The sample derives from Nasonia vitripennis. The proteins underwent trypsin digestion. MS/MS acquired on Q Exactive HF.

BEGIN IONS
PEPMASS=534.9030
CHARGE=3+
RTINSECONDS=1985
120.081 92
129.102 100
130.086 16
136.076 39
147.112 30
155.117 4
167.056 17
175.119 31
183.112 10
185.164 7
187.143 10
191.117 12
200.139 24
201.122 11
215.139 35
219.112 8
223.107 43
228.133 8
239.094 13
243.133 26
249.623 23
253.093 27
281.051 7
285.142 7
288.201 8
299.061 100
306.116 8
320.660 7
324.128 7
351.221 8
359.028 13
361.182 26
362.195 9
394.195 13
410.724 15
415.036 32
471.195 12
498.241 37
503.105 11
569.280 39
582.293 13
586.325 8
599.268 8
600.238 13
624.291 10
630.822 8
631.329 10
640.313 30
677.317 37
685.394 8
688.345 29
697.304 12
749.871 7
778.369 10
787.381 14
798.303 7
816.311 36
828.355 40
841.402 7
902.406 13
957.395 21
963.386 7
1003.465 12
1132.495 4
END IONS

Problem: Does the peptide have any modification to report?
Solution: No, nothing to report.

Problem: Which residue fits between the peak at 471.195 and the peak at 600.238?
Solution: The difference is 129.043, which corresponds to glutamate (E), residue mass 129.043.

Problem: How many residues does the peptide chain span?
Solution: 14 residues.

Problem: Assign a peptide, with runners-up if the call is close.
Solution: HDAFETDFAAHGER
Estimated confidence: confident, 99%

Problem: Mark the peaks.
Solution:
| m/z | ion |
|---|---|
| 120.081 | immonium F |
| 175.119 | y1 |
| 249.623 | y4 2+ |
| 253.093 | b2 |
| 285.142 | y5 2+ |
| 306.116 | b3-H2O |
| 320.660 | y6 2+ |
| 324.128 | b3 |
| 361.182 | y3 |
| 394.195 | y7 2+ |
| 471.195 | b4 |
| 498.241 | y4 |
| 569.280 | y5 |
| 600.238 | b5 |
| 640.313 | y6 |
| 787.381 | y7 |
| 798.303 | b7-H2O |
| 816.311 | b7 |
| 902.406 | y8 |
| 963.386 | b8 |
| 1003.465 | y9 |
| 1132.495 | y10 |